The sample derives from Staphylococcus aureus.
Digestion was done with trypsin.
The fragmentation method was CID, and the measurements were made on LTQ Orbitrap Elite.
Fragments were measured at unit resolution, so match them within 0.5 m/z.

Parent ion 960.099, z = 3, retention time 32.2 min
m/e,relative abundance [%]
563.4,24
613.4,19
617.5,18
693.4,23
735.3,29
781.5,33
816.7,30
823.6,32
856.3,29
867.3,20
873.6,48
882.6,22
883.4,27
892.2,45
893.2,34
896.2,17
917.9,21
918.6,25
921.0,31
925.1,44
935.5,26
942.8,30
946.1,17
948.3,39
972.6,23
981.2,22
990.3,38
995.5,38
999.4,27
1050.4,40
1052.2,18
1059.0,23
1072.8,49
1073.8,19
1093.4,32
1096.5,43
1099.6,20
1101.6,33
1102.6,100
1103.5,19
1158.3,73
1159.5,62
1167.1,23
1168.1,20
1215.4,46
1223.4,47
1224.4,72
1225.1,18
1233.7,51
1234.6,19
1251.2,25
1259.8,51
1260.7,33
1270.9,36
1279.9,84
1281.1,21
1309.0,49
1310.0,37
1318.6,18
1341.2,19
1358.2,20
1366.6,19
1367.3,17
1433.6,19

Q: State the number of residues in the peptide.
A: 25 residues in total.

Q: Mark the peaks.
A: 563.4 is y4 | 617.5 is y10^2 | 735.3 is y6 | 781.5 is y13^2 | 816.7 is y21^3 | 823.6 is b15^2 | 882.6 is y7 | 892.2 is b16^2 | 942.8 is b17^2 | 990.3 is y17^2 | 995.5 is y8 | 999.4 is b18^2 | 1059.0 is y18^2 | 1072.8 is b19^2 | 1096.5 is y9 | 1223.4 is b22^2 | 1224.4 is y21^2 | 1233.7 is y10 | 1234.6 is y10 iso1 | 1259.8 is y22^2 | 1279.9 is b23^2 | 1309.0 is y23^2 | 1366.6 is b24^2 | 1433.6 is y12

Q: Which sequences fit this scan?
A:
* TC[Carbamidomethyl]VADESHAGC[Carbamidomethyl]EKSLHTLFGDELC[Propionamide]K - fairly high

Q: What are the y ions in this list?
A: y4, y6, y7, y8, y9, y10, y12, y13, y17, y18, y21, y22 and y23.

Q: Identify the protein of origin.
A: Albumin (ALB, P02769, Bos taurus), residues 76 to 100.

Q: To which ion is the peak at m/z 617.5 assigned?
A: That peak, m/z 617.5, is y10^2: the last 10 residues (HTLFGDELCK), charge 2+.

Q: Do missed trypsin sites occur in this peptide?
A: After K13; 1 in total.